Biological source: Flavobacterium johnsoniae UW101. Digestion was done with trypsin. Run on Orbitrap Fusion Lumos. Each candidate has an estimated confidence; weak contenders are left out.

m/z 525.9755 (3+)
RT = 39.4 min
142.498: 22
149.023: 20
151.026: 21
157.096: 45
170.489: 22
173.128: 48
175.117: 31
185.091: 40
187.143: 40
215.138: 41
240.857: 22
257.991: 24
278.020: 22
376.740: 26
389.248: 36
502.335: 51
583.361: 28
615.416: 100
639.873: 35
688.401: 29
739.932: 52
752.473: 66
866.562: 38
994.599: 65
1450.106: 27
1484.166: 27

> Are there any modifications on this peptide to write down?
No, nothing to report.

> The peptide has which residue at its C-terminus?
R, arginine.

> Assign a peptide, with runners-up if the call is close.
#1 PSLNGLELHLLTLR 99%

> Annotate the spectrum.
615.416 y5 | 752.473 y6 | 994.599 y8 | 739.932 y13 2+ | 502.335 y4 | 157.096 a2 | 215.138 internal-LT | 185.091 b2 | 187.143 internal-LT-CO | 389.248 y3 | 639.873 y11 2+ | 175.117 y1 | 376.740 y6 2+

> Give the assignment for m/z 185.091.
The ion b2 accounts for m/z 185.091: the first 2 residues (PS), charge 1+.

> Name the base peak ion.
The identity of the m/z 615.416 peak is y5: the last 5 residues (LLTLR), charge 1+.

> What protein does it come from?
non-specific serine/threonine protein kinase (Fjoh_4008, A5FCQ4), residues 344 to 357.